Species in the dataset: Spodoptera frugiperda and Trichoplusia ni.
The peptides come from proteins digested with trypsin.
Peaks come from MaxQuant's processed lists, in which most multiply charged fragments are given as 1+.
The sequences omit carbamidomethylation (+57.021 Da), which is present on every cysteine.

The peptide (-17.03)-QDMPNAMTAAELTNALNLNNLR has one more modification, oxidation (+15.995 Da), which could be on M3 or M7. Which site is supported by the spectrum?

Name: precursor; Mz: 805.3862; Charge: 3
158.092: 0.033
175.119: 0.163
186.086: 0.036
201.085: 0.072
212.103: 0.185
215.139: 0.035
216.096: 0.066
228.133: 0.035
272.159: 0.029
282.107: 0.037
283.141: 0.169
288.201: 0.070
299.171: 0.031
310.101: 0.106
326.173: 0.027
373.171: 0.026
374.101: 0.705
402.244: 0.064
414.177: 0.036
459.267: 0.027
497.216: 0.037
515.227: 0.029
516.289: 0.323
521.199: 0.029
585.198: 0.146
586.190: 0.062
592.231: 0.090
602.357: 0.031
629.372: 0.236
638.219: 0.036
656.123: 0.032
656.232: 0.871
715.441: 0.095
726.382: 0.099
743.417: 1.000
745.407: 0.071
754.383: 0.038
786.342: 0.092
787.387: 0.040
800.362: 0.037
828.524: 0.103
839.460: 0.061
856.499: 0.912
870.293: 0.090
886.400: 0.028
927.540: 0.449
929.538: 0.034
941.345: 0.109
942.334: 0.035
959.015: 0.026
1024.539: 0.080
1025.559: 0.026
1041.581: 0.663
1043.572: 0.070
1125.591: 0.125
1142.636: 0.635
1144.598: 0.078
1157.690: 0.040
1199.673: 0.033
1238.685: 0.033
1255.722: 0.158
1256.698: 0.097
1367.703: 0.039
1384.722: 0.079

The modification is on M3: (-17.03)-QDM(+15.99)PNAMTAAELTNALNLNNLR. What is seen for b(3) at 374.101, b(5) at 585.198 and b(6) at 656.232 fits M3 and does not fit M7.

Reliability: 99%
Fragment annotation: y(1)-NH3 = 158.092 | y(1) = 175.119 | int(NA) = 186.086 | int(AE) = 201.085 | int(PN) = 212.103 | int(LT) = 215.139 | int(TN) = 216.096 | int(LN) = 228.133 | int(PNA) = 283.141 | y(2) = 288.201 | int(NAL) = 299.171 | b(3)-CH4SO = 310.101 | int(TAAE) = 373.171 | b(3) = 374.101 | y(3) = 402.244 | int(PNAM) = 414.177 | int(PNAMT) = 515.227 | y(4) = 516.289 | b(5)-CH4SO = 521.199 | b(5) = 585.198 | y(5) = 629.372 | b(6)-H2O = 638.219 | b(6) = 656.232 | y(6)-NH3 = 726.382 | y(6) = 743.417 | y(7) = 856.499 | y(8) = 927.540 | b(9)-H2O = 941.345 | b(9)-NH3 = 942.334 | y(9) = 1041.581 | y(10)-NH3 = 1125.591 | y(10) = 1142.636 | y(11)-NH3 = 1238.685 | y(11) = 1255.722